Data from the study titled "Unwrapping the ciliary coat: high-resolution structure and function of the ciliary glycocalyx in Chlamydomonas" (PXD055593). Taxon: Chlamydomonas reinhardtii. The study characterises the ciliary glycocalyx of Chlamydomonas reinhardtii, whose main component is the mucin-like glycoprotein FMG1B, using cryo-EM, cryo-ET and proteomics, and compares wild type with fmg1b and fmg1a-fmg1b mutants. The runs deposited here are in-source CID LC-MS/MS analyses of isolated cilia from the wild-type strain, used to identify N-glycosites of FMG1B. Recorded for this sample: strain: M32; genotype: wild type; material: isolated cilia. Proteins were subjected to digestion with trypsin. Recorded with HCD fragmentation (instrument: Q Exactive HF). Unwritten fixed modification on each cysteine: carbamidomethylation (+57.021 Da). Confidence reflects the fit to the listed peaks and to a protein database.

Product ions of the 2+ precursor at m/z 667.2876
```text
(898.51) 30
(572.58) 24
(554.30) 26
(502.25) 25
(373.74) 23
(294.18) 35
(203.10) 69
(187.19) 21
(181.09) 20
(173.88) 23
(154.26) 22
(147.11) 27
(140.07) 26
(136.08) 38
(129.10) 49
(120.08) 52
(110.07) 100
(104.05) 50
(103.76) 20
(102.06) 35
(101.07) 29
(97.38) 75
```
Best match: TEDGMYDLDFK, tentative
Precursor neutral mass: 1332.561 Da
Fragment assignments: y1 at 147.11; y2 at 294.18; y1-H2O at 129.10; a2 at 203.10; immonium E at 102.06; immonium M at 104.05; immonium F at 120.08; immonium Y at 136.08